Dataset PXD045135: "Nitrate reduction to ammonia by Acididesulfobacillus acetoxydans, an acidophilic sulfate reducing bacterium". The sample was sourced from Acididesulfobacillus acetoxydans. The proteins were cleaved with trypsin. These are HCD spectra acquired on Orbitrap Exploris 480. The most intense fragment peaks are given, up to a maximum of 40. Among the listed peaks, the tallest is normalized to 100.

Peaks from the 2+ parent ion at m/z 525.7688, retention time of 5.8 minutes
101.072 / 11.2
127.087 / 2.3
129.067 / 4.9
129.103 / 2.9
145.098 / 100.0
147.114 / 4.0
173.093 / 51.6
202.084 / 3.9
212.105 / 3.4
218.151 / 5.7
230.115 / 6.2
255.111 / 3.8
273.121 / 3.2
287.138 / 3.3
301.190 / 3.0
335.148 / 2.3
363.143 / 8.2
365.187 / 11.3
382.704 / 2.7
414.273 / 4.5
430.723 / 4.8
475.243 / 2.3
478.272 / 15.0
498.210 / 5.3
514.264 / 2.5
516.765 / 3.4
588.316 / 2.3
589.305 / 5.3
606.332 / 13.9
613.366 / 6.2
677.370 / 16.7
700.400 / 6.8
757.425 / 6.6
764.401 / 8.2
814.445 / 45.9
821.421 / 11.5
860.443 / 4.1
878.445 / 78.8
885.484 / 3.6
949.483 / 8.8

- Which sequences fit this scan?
  TAGGSAQLM(+15.99)AK, 0.99

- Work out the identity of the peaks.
  immonium Q = 101.072; int. AG = 129.067; y1-H2O = 129.103; a2 = 145.098; y1 = 147.114; b2 = 173.093; int. GGS = 202.084; b3-H2O = 212.105; y2 = 218.151; b3 = 230.115; int. AGGS = 273.121; b4 = 287.138; y3-CH4SO = 301.190; y3 = 365.187; y7²⁺ = 382.704; y4-CH4SO = 414.273; y9-H2O²⁺ = 430.723; y10²⁺ = 475.243; y4 = 478.272; precursor-H2O²⁺ = 516.765; y5-NH3 = 589.305; y5 = 606.332; y6-CH4SO = 613.366; y6 = 677.370; y7-CH4SO = 700.400; y8-CH4SO = 757.425; y7 = 764.401; y9-CH4SO = 814.445; y8 = 821.421; y9-H2O = 860.443; y9 = 878.445; y10-CH4SO = 885.484; y10 = 949.483